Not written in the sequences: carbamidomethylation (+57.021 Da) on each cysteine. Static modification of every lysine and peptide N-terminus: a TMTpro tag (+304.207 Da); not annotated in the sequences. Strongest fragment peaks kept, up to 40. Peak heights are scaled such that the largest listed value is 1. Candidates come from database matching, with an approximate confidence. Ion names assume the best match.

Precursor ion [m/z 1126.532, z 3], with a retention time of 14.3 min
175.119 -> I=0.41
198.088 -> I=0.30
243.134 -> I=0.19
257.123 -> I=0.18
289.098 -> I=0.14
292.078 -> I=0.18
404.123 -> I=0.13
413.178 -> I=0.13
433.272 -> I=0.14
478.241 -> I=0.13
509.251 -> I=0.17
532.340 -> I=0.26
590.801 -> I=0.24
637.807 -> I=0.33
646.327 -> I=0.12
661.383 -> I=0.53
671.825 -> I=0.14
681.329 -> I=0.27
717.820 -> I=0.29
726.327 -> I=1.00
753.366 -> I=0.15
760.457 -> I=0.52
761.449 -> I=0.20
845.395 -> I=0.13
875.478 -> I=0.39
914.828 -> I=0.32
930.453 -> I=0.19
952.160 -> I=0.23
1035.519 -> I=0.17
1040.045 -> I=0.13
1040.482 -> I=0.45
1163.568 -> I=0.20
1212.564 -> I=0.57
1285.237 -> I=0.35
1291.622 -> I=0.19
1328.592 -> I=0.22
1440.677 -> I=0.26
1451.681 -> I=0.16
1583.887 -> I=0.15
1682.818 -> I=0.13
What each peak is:
175.12 → y1
478.24 → y4
753.37 → y6
1040.48 → y9
1212.56 → y11
1440.68 → y13
1682.82 → y15
433.27 → b1
532.34 → b2
661.38 → b3
760.46 → b4
875.48 → b5
1035.52 → b6
1163.57 → b7
1291.62 → b8
243.13 → LE internal
257.12 → QQ internal
289.10 → CQ internal
292.08 → CM internal
404.12 → DCQ internal
Rank 1: QVEVDCQQCMLEILDTAGTEQFTAMR
Certainty: 0.99
Modifications: only the fixed ones
Molecular formula: C134[13C]7H230N36[15N]2O49S4
Theoretical neutral mass: 3376.5732 Da
Matched intensity: 51%
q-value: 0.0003
Protein: Ras-related protein Rap-1A (RAP1A, P62834)
Species: Homo sapiens
Neutral mass: 3376.574 Da
Order not fixed by the main ion series: C9-L11, E12-I13, L14-D15, T16-A17, G18-E20, Q21-F22, T23-M25

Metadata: The material is from Homo sapiens. Proteolysis was carried out with trypsin. Run on Orbitrap Astral, fragmented with HCD.